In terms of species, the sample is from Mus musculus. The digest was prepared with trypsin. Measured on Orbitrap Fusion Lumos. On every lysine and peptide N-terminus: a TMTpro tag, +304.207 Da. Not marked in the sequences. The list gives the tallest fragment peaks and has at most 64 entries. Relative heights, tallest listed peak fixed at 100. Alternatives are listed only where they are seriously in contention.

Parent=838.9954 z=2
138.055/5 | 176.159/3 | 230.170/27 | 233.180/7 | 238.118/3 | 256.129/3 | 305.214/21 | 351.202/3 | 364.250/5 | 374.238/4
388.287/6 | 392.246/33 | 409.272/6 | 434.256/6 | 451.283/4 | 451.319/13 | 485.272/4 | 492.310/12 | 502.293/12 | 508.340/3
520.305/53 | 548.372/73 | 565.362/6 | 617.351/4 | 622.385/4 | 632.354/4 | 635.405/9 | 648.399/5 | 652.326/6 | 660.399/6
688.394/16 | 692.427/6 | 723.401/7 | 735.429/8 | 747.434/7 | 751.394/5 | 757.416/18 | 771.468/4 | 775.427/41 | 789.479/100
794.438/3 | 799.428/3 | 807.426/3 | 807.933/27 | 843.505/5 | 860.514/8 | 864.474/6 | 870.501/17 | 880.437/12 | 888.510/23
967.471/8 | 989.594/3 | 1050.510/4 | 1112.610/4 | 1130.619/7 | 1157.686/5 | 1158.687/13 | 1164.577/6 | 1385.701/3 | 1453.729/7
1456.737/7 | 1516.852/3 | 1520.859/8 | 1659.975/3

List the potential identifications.
#1 SQPASIPGSPK [99%]

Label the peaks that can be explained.
238.118 [internal PAS-H2O], 256.129 [internal PAS], 305.214 [tag ion], 364.250 [a1], 392.246 [b1], 451.319 [y1], 492.310 [a2], 502.293 [b2-H2O], 520.305 [b2], 548.372 [y2], 635.405 [y3], 660.399 [a4], 688.394 [b4], 692.427 [y4], 747.434 [a5], 757.416 [b5-H2O], 771.468 [y5-H2O], 775.427 [b5], 789.479 [y5], 860.514 [a6], 870.501 [b6-H2O], 888.510 [b6], 989.594 [y7], 1157.686 [y9]